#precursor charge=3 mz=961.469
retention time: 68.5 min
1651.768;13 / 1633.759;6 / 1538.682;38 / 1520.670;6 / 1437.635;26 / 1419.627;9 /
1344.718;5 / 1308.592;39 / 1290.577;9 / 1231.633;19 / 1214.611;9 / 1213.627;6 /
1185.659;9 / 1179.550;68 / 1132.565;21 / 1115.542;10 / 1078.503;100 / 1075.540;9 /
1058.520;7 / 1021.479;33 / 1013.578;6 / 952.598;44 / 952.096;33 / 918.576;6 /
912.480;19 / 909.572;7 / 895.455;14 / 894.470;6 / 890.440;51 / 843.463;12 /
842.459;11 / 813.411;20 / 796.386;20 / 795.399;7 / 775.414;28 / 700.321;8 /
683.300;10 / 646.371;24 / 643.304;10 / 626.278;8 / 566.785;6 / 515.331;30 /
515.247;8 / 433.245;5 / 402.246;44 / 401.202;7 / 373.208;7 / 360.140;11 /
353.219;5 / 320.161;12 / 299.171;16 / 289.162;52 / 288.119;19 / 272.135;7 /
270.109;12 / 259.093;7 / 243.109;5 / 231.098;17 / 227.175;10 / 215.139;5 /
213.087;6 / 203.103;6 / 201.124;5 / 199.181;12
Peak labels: y2 289.162, y3 402.246, y4 515.331, y5 646.371, y6 775.414, y7 890.440, y8 1021.479, y9 1078.503, y10 1179.550, y11 1308.592, y12 1437.635, y13 1538.682, y14 1651.768, b3 288.119, b4 401.202, b5 515.247, b6 643.304, b7 700.321, b8 813.411, b9 912.480, b10 1075.540, b11 1132.565, b12 1231.633, b13 1344.718, y2-NH3 272.135, y11-H2O 1290.577, y12-H2O 1419.627, y13-H2O 1520.670, y14-H2O 1633.759, b3-H2O 270.109, b6-NH3 626.278, b7-NH3 683.300, b8-H2O 795.399, b8-NH3 796.386, b9-H2O 894.470, b9-NH3 895.455, b10-NH3 1058.520, b11-NH3 1115.542, b12-H2O 1213.627, b12-NH3 1214.611, a4 373.208, LI-CO internal 199.181, TE-CO internal 203.103, TE-H2O internal 213.087, LT internal 215.139, LI internal 227.175, TE internal 231.098, NQ internal 243.109, EE internal 259.093, QGI internal 299.171, VYG internal 320.161, TEE internal 360.140, GIVY internal 433.245
Top candidate: ATDLNQGIVYGVLTEETGMDEMLINR
Confidence: almost certain, 99%
Other candidates: none
Elemental formula: C122H200N32O44S2
Calculated mass: 2881.3838 Da
Share of listed intensity explained: 87%
Bonds covered: 22 of 25
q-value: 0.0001
Protein: Sulfolipid biosynthesis protein SqdB (sqdB, P73128)
Taxon: Synechocystis sp.

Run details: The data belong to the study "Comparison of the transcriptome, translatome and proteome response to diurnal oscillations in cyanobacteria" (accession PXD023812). The origin of the sample is Synechocystis sp. PCC 6803 substr. GT-I. Recorded for this sample: strain: PCC 6803 substrain GT-I; material: cells; medium: BG-11; setting: turbidostat photobioreactor, artificial day-night light regime, 7% CO2. Proteolysis: trypsin. Peptides were fragmented with HCD and the spectra were recorded on Q Exactive HF.